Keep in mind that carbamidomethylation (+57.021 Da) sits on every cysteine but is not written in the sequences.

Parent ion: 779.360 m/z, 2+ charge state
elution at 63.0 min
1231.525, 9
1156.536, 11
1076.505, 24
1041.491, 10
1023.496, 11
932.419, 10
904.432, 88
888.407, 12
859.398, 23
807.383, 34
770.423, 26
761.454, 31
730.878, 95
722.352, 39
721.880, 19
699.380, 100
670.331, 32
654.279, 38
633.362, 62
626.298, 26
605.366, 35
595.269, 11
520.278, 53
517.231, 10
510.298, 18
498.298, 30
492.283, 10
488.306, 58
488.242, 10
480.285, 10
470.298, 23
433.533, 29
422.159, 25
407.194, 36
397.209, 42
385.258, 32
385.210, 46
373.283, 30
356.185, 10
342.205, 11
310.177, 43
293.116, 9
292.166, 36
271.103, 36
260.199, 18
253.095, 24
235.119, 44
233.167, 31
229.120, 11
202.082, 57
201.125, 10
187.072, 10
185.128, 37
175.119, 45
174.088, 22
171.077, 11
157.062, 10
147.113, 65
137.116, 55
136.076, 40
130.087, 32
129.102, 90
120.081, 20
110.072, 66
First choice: NSSLDHPHCLSYK (firm)
Modifications: only the fixed ones
Chemical formula: C66H100N20O22S
Protein: Stonin-1 (STON1, Q9Y6Q2)
Location: 642-654
Precursor neutral mass: 1556.705 Da
Ions assigned:
1231.525, 9 [b11-NH3]
1156.536, 11 [y9]
1076.505, 24 [unknown]
1041.491, 10 [y8]
1023.496, 11 [y8-H2O]
932.419, 10 [unknown]
904.432, 88 [y7]
888.407, 12 [b8]
859.398, 23 [unknown]
807.383, 34 [y6]
770.423, 26 [unknown]
761.454, 31 [unknown]
730.878, 95 [unknown]
722.352, 39 [y12²⁺]
721.880, 19 [unknown]
699.380, 100 [unknown]
670.331, 32 [y5]
654.279, 38 [b6]
633.362, 62 [unknown]
626.298, 26 [y10-H2O²⁺]
605.366, 35 [unknown]
595.269, 11 [int(PHCLS)]
520.278, 53 [unknown]
517.231, 10 [b5]
510.298, 18 [y4]
498.298, 30 [unknown]
492.283, 10 [y4-H2O]
488.306, 58 [unknown]
488.242, 10 [unknown]
480.285, 10 [unknown]
470.298, 23 [unknown]
433.533, 29 [unknown]
422.159, 25 [unknown]
407.194, 36 [unknown]
397.209, 42 [y3]
385.258, 32 [unknown]
385.210, 46 [unknown]
373.283, 30 [unknown]
356.185, 10 [unknown]
342.205, 11 [unknown]
310.177, 43 [y2]
293.116, 9 [unknown]
292.166, 36 [y2-H2O]
271.103, 36 [b3-H2O]
260.199, 18 [unknown]
253.095, 24 [unknown]
235.119, 44 [unknown]
233.167, 31 [unknown]
229.120, 11 [unknown]
202.082, 57 [b2]
201.125, 10 [unknown]
187.072, 10 [unknown]
185.128, 37 [unknown]
175.119, 45 [unknown]
174.088, 22 [a2]
171.077, 11 [unknown]
157.062, 10 [unknown]
147.113, 65 [y1]
137.116, 55 [unknown]
136.076, 40 [immonium Y]
130.087, 32 [y1-NH3]
129.102, 90 [y1-H2O]
120.081, 20 [unknown]
110.072, 66 [immonium H]

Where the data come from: The specimen is from Homo sapiens. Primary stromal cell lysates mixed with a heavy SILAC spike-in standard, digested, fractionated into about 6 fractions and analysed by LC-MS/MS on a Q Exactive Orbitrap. Sample details: material: eutopic endometrial stromal cells; method: SILAC spike-in standard, Q Exactive LC-MS/MS. Proteins were proteolysed with trypsin. Fragmentation technique: HCD.